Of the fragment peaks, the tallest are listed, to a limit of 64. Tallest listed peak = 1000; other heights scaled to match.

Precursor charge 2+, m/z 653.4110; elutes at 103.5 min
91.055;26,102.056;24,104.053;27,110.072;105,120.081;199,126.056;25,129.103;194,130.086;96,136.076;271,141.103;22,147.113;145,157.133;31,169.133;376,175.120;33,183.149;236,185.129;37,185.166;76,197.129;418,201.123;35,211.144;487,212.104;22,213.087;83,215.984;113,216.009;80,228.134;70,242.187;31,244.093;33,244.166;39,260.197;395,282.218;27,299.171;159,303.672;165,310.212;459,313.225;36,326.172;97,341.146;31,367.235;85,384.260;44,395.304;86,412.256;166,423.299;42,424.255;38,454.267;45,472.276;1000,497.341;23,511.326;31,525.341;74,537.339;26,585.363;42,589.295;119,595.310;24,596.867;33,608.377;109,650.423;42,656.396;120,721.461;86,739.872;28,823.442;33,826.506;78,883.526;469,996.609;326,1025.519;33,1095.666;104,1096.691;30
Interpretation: LPVIGGIAIPDLK
How sure: very high, 99%
Chemical formula: C62H108N14O16; Intensity explained: 73%; Neutral mass: 1304.807 Da
Assignments: 147.11: y1; 260.20: y2; 472.28: y4; 585.36: y5; 656.40: y6; 826.51: y8; 883.53: y9; 996.61: y10; 596.87: y12^2+; 211.14: b2; 310.21: b3; 423.30: b4; 537.34: b6; 650.42: b7; 721.46: b8; 129.10: y1-18; 130.09: y1-17; 242.19: y2-18; 454.27: y4-18; 183.15: a2; 282.22: a3; 395.30: a4; 157.13: int IA-28; 169.13: int PV-28; 185.13: int IA; 197.13: int PV; 213.09: int PD; 228.13: int IGG; 299.17: int GGIA; 326.17: int IPD; 367.24: int PVIG; 424.26: int PVIGG

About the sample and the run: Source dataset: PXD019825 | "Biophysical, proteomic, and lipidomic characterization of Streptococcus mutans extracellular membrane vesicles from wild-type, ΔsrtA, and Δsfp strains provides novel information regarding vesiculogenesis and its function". Sample: Streptococcus mutans serotype C. Sample details: material: cytoplasmic membrane; medium: Terleckyj defined medium; genotype: wild type. Digestion protease: trypsin. Instrument: Q Exactive HF.